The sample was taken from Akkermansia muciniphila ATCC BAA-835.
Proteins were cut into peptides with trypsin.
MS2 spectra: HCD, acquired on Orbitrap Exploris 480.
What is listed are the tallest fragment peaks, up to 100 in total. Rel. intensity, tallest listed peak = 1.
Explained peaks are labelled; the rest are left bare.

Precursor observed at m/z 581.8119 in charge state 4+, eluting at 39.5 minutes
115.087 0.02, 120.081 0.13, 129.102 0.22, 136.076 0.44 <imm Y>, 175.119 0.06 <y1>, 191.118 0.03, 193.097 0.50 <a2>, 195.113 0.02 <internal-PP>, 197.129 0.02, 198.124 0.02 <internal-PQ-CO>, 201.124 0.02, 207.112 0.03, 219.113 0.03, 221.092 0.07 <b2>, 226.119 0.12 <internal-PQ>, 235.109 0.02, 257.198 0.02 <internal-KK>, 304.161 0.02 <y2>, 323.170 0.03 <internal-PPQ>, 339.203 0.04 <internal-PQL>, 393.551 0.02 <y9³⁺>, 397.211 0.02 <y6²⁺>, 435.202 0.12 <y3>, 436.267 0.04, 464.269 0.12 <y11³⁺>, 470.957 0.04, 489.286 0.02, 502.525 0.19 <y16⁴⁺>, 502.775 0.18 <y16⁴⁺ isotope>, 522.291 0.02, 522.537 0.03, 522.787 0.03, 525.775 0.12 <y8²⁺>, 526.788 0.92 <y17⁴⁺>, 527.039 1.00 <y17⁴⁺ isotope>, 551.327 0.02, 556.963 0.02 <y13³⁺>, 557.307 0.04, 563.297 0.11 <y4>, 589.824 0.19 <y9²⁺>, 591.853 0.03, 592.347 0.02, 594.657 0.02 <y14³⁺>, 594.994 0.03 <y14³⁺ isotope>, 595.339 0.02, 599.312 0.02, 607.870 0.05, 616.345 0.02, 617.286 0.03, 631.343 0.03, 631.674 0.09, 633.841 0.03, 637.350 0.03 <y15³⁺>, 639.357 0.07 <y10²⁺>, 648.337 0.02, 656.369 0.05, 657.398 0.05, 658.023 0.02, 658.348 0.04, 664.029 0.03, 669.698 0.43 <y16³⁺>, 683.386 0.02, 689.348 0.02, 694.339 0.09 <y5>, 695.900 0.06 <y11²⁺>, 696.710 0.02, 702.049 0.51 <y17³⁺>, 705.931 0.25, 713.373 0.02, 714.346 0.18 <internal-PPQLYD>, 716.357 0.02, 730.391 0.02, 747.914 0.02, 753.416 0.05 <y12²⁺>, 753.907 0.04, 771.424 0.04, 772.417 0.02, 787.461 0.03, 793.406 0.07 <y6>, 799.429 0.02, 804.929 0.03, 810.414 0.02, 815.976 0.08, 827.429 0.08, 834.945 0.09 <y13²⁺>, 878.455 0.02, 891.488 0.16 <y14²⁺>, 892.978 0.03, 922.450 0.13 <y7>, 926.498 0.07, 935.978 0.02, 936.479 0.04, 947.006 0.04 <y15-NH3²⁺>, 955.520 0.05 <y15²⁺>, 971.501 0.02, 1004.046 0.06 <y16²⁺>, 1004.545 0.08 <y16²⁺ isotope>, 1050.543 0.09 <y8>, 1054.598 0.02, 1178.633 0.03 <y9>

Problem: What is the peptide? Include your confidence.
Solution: GYPPQLYDLVKKEVMKMER - 99%